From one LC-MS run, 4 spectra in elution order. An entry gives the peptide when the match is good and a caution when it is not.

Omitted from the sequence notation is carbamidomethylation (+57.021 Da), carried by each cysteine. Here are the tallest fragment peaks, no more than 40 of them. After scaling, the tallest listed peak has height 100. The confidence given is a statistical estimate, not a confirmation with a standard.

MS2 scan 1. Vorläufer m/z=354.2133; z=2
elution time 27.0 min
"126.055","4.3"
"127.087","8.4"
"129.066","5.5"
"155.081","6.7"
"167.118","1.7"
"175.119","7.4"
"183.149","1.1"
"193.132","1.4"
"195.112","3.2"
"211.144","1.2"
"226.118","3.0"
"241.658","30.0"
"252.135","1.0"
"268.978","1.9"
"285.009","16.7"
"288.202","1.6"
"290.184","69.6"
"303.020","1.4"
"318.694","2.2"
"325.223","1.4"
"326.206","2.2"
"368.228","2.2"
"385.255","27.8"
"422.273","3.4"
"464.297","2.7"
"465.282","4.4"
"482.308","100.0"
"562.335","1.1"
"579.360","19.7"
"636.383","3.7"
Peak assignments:
  175.119 y1 +R
  288.202 y2 +L
  385.255 y3 +P
  482.308 y4 +P
  241.658 y4^2
  579.360 y5 +P
  290.184 y5^2
  636.383 y6 +G
  318.694 y6^2
  129.066 b2 +AG
  226.118 b3 +P
  368.228 y3-NH3
  464.297 y4-H2O
  465.282 y4-NH3
  562.335 y5-NH3
  127.087 int(GP-CO)
  155.081 int(GP)
  167.118 int(PP-CO)
  183.149 int(PL-CO)
  195.112 int(PP)
  211.144 int(PL)
  252.135 int(GPP)
Candidates, best first:
1. AGPPPLR - 0.99
Formula: C32H54N10O8
Protein match: Probable E3 ubiquitin-protein ligase DTX3 (DTX3, Q8N9I9)
Species: Homo sapiens

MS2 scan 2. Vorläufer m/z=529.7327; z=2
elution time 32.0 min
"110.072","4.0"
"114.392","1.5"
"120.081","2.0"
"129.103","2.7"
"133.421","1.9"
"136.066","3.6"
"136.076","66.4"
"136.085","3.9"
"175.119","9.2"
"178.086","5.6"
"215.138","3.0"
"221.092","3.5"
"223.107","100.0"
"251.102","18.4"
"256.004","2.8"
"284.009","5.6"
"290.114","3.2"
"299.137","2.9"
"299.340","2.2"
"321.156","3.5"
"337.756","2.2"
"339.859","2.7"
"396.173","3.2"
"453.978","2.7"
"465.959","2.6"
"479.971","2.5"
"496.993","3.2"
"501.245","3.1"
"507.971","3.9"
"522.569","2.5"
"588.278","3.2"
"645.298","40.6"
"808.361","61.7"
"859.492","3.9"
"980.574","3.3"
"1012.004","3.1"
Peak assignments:
  175.119 y1 +R
  501.245 y3 +YY
  588.278 y4 +S
  645.298 y5 +G
  808.361 y6 +Y
  251.102 b2 +SY
  321.156 y2-NH3
  396.173 y6-NH3^2
  223.107 a2
  221.092 int(YG)
  136.076 imm. Y
Candidates, best first:
1. SYYGSYYR - 0.99
Formula: C50H63N11O15
Protein match: Keratin-associated protein 19-4 (KRTAP19-4, Q3LI73)
Species: Homo sapiens

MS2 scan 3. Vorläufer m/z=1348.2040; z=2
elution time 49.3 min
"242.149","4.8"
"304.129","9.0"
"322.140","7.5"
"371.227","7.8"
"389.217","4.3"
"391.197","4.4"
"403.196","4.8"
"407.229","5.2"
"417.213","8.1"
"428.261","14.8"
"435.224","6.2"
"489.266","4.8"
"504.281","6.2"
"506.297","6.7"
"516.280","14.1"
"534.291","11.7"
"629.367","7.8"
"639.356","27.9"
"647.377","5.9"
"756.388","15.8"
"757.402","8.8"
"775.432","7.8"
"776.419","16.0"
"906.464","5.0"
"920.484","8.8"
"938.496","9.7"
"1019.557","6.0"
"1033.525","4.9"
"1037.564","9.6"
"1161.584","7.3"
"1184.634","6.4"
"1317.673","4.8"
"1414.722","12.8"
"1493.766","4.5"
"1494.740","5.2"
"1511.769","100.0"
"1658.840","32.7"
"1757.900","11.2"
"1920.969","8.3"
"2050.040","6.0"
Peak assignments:
  428.261 y4
  639.356 y6 +PN
  776.419 y7 +H
  1033.525 y10 +GAE
  1161.584 y11 +Q
  1317.673 y13 +GV
  1414.722 y14 +P
  1511.769 y15 +P
  756.388 y15^2
  1658.840 y16 +F
  1757.900 y17 +V
  1920.969 y18 +Y
  322.140 b3 +YGT
  435.224 b4 +I
  534.291 b5 +V
  647.377 b6 +I
  775.432 b7 +Q
  938.496 b8 +Y
  1037.564 b9 +V
  1184.634 b10 +F
  1493.766 y15-H2O
  1494.740 y15-NH3
  304.129 b3-H2O
  417.213 b4-H2O
  516.280 b5-H2O
  629.367 b6-H2O
  920.484 b8-H2O
  1019.557 b9-H2O
  407.229 a4
  506.297 a5
  242.149 int(IQ)
  371.227 int(GTIV)
  391.197 int(QYV)
  504.281 int(VIQY)
Candidates, best first:
1. YGTIVIQYVFPPGVQGAEHPNPGVR - 0.99
Formula: C125H187N33O34
Protein match: Probable E3 ubiquitin-protein ligase DTX3 (DTX3, Q8N9I9)
Species: Homo sapiens

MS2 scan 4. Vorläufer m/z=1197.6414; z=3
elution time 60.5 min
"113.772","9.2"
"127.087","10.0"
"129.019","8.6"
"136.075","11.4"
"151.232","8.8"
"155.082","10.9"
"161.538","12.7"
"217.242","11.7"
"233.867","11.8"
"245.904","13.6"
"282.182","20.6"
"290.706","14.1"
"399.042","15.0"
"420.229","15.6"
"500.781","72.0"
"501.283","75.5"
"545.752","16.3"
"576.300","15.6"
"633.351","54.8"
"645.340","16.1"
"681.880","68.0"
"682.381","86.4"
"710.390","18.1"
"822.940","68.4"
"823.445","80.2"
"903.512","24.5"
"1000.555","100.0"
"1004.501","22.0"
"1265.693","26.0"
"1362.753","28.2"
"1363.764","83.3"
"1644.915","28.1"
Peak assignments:
  903.512 y8
  1000.555 y9 +P
  500.781 y9^2
  1265.693 y12 +PPA
  633.351 y12^2
  1362.753 y13 +P
  681.880 y13^2
  710.390 y14^2 +G
  822.940 y16^2 +PQ
  282.182 b3-H2O
  127.087 int(GP-CO)
  155.082 int(GP)
  136.075 imm. Y
  501.283 y9^2 iso1
  682.381 y13^2 iso1
  823.445 y16^2 iso1
Candidates, best first:
1. VSILIDGETSDIYVLQLSPQGPPPAPPNGLYLAR - 0.60

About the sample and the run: The sample was prepared from Homo sapiens. Proteolysis: trypsin. Tandem mass spectra were obtained by HCD.